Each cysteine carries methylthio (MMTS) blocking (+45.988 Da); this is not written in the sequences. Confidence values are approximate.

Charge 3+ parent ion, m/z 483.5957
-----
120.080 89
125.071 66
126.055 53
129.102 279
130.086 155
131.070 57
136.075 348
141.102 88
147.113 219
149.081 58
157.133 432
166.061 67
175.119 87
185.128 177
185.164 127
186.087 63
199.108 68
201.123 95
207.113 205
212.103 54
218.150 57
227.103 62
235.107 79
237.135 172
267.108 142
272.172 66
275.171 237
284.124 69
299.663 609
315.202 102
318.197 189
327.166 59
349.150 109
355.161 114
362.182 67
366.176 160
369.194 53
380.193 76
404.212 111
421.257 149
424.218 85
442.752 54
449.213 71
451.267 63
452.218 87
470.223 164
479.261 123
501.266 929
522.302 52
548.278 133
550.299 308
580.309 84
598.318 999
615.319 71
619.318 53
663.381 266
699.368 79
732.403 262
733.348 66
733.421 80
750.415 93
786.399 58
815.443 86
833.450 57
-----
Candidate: ALVHELSTPPEGAK (confidence 99%)
Mods: none; Precursor error: -1.3 ppm; Intensity explained: 69%; Cleavages seen: 11 of 13; Organism: Marchantia polymorpha; Precursor neutral mass: 1447.765 Da
Ions assigned:
mz,ion
147.11,y1
218.15,y2
275.17,y3
404.21,y4
501.27,y5
598.32,y6
299.66,y6++
699.37,y7
786.40,y8
185.13,b2
421.26,b4
550.30,b5
663.38,b6
750.42,b7
129.10,y1-H2O
130.09,y1-NH3
201.12,y2-NH3
580.31,y6-H2O
732.40,b7-H2O
833.45,b8-H2O
157.13,a2
522.30,a5
199.11,int TP
227.10,int PE
237.14,int VH
267.11,int HE
284.12,int PEG
355.16,int PEGA
362.18,int HEL-H2O
366.18,int VHE
380.19,int HEL
479.26,int LVHE

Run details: The sample is from Marchantia polymorpha. Protease: trypsin. The spectra come from Orbitrap Exploris 480, and fragmentation was by HCD.